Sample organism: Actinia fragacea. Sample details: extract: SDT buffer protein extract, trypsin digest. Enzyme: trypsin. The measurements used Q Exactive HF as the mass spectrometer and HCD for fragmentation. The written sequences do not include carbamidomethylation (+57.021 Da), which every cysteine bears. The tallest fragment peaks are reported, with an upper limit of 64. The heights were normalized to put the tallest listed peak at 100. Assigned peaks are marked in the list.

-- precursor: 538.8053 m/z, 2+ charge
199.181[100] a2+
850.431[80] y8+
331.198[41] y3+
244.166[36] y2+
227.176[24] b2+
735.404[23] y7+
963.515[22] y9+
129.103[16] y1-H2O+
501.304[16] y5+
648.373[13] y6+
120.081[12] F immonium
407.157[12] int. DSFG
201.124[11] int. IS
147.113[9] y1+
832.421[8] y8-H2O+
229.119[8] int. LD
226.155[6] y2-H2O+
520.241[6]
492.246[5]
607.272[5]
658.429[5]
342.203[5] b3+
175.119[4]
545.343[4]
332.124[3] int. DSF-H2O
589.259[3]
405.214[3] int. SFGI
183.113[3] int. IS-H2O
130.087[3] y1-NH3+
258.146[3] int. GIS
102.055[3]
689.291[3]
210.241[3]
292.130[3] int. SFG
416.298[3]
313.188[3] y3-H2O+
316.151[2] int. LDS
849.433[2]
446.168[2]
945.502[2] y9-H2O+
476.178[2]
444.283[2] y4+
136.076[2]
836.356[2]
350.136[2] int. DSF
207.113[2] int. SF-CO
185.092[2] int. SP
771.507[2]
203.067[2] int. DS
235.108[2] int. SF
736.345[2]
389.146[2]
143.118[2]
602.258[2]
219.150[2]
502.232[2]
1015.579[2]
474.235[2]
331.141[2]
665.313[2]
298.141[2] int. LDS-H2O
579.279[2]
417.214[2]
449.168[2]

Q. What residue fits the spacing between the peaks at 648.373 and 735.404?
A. The two peaks differ by 87.031; this matches serine (S), residue mass 87.032.

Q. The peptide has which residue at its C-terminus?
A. Lysine, i.e. K.

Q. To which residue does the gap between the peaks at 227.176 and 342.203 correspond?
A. The two peaks differ by 115.027; this matches aspartate (D), residue mass 115.027.

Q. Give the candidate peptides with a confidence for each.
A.
1. LLDSFGISPK [0.99]

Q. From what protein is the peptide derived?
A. Protein disulfide-isomerase (LOC116299976, A0A6P8I7L6, Actinia tenebrosa), residues 1092 to 1101.